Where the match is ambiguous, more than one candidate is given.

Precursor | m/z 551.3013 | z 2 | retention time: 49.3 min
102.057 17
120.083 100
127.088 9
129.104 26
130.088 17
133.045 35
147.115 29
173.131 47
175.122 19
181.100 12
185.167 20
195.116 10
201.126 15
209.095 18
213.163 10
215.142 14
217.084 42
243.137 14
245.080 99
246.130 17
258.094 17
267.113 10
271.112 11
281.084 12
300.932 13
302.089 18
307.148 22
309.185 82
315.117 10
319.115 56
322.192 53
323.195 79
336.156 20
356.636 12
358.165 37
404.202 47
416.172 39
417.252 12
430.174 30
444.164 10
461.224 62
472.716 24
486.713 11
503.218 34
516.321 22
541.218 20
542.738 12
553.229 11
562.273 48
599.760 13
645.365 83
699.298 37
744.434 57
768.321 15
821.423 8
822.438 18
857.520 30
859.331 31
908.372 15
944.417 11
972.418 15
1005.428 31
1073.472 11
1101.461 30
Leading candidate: DELVEVIER, very high, 99%
PTMs: none
Formula: C47H80N12O18
Intensity explained: 23%
Protein: Fe-S cluster assembly protein SufD (sufD, A0AAW9JWN3)
Species: Carnobacterium maltaromaticum
Neutral mass: 1100.588 Da
Fragment annotation: [(175.12, "y_1 +R"), (417.25, "y_3 +IE"), (516.32, "y_4 +V"), (645.37, "y_5 +E"), (744.43, "y_6 +V"), (857.52, "y_7 +L"), (245.08, "b_2 +DE"), (358.17, "b_3 +L"), (217.08, "a_2"), (102.06, "immonium E")]

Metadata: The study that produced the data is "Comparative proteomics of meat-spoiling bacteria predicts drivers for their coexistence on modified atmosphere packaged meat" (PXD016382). Conditions of this sample: material: bacterial cells; medium: meat simulation medium; time: exponential growth phase. The proteins had been digested by trypsin. Instrument = Q Exactive HF-X; fragmentation = HCD.